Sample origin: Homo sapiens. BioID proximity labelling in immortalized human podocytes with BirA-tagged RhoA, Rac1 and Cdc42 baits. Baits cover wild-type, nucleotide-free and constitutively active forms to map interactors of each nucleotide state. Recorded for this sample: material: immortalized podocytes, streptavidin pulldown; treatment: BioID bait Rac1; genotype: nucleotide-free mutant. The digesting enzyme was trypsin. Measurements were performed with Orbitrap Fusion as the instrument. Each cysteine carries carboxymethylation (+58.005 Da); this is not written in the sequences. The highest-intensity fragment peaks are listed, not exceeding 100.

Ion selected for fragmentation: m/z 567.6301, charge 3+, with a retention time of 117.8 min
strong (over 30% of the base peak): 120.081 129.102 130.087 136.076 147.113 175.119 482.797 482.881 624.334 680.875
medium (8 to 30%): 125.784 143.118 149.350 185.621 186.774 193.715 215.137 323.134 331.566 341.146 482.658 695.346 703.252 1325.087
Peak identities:
175.119: y1
695.346: y5
624.334: y10 2+
680.875: y11 2+
341.146: b4
323.134: b4-H2O
120.081: immonium F
Assignment: [Gln->pyro-Glu]-QASALIDRPAPFFER (90%)
Modifications: cyclisation to pyroglutamate on the N-terminus
Formula: C78H117N21O22
Monoisotopic mass: 1699.8682 Da
Matched intensity: 44%
Protein: Band 4.1-like protein 1 (EPB41L1, Q9H4G0)
Location: 405-419
Precursor neutral mass: 1699.868 Da